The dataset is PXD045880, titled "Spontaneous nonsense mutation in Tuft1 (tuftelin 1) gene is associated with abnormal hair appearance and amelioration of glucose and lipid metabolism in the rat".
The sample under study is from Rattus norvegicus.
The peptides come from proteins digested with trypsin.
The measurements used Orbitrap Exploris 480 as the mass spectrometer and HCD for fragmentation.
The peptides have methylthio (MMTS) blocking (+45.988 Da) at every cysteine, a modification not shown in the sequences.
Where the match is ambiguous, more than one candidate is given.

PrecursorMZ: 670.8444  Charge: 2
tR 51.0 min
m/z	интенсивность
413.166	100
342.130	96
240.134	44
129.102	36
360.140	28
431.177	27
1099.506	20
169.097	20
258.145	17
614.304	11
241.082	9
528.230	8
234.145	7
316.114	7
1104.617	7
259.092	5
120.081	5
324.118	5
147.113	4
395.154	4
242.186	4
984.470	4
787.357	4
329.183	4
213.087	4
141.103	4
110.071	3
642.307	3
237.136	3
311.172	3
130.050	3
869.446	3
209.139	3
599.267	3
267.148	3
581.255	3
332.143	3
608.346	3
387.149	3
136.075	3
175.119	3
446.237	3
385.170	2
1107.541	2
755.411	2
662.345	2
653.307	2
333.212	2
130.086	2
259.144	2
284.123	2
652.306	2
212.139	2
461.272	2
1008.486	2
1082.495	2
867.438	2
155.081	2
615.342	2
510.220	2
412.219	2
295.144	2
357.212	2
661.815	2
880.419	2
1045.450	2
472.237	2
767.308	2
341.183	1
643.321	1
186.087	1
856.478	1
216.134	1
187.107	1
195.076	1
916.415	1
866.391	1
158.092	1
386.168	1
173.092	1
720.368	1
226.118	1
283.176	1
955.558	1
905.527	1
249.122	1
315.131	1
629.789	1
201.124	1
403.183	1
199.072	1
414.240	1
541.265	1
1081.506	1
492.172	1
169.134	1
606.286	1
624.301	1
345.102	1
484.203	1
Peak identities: 120.081 is immonium F, 129.102 is y1-H2O, 130.086 is y1-NH3, 147.113 is y1, 216.134 is y2-H2O, 234.145 is y2, 242.186 is b2, 333.212 is y3, 357.212 is b3, 461.272 is y4, 472.237 is b4, 608.346 is y5, 614.304 is y10 2+, 755.411 is y6, 869.446 is y7, 880.419 is b7, 984.470 is y8, 1008.486 is b8, 1081.506 is y9-H2O, 1082.495 is y9-NH3, 1099.506 is y9, 1107.541 is b9
Best hit: LKDDNFFQVSK [0.90]
Chemical formula: C61H93N15O19
Backbone bonds with an ion: 10 of 10
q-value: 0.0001
Source protein: Riboflavin kinase (Rfk, F7FDV5)
Residues: 213-223
Measured neutral mass: 1339.674 Da
Likely also present: NAEAVLQGPGISGK (2+, m/z 670.87): 186.087 is b2, 315.131 is b3, 386.168 is b4, 615.342 is y7, 955.558 is y10